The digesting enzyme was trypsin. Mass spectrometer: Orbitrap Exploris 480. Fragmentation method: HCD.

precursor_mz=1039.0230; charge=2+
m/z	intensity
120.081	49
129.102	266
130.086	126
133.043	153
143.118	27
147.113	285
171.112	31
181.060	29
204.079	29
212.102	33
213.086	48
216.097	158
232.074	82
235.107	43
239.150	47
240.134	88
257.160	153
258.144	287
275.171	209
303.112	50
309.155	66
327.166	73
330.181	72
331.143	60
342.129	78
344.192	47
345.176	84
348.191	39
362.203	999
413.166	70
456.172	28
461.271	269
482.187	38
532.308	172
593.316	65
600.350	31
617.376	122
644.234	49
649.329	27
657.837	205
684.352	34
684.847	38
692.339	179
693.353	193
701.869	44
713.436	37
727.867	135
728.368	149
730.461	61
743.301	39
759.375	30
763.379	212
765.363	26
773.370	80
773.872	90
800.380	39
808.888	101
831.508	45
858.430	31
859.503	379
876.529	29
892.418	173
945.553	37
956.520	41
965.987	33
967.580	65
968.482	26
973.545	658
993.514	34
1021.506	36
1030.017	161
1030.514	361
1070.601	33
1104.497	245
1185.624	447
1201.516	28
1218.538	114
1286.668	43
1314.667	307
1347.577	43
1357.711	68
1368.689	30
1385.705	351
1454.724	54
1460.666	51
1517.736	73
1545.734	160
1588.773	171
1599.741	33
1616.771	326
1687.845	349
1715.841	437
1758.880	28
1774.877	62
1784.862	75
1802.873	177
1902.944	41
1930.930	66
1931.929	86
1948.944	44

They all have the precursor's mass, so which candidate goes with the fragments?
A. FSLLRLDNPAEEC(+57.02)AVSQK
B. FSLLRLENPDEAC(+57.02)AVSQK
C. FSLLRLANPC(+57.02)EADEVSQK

Answer: B
Matched b and y ion counts: 23 for A, 33 for B and 17 for C.

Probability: 99%
Interpreted peaks: 120.081 = F immonium; 129.102 = y1-H2O+; 130.086 = y1-NH3+; 133.043 = C(cam) immonium; 143.118 = internal-AV-CO; 147.113 = y1+; 171.112 = internal-AV; 204.079 = internal-AC(+57.02)-CO; 212.102 = internal-NP; 213.086 = internal-PD; 216.097 = internal-SQ; 232.074 = internal-AC(+57.02); 235.107 = b2+; 257.160 = y2-H2O+; 258.144 = y2-NH3+; 275.171 = y2+; 303.112 = internal-AC(+57.02)A; 330.181 = b3-H2O+; 331.143 = internal-C(+57.02)AV; 342.129 = internal-PDE; 344.192 = y3-H2O+; 345.176 = y3-NH3+; 348.191 = b3+; 362.203 = y3+; 413.166 = internal-PDEA; 456.172 = internal-ENPD; 461.271 = b4+; 532.308 = y5+; 593.316 = b10++; 600.350 = b5-NH3+; 617.376 = b5+; 644.234 = internal-PDEAC(+57.02)A; 649.329 = b11-NH3++; 657.837 = b11++; 684.352 = b12-H2O++; 684.847 = b12-NH3++; 692.339 = y6+; 693.353 = b12++; 713.436 = b6-NH3+; 730.461 = b6+; 763.379 = y7+; 773.370 = b13++; 773.872 = b13++ iso1; 800.380 = b14-NH3++; 808.888 = b14++; 831.508 = a7+; 858.430 = b15++; 859.503 = b7+; 892.418 = y8+; 945.553 = a8+; 956.520 = b8-NH3+; 973.545 = b8+; 1030.017 = precursor-H2O++; 1030.514 = precursor-NH3++; 1070.601 = b9+; 1104.497 = y10+; 1185.624 = b10+; 1201.516 = y11-NH3+; 1218.538 = y11+; 1286.668 = a11+; 1314.667 = b11+; 1347.577 = y12+; 1357.711 = a12+; 1368.689 = b12-NH3+; 1385.705 = b12+; 1460.666 = y13+; 1517.736 = a13+; 1545.734 = b13+; 1588.773 = a14+; 1599.741 = b14-NH3+; 1616.771 = b14+; 1687.845 = a15+; 1715.841 = b15+; 1774.877 = a16+; 1784.862 = b16-H2O+; 1802.873 = b16+; 1902.944 = a17+; 1930.930 = b17+; 1931.929 = b17+ iso1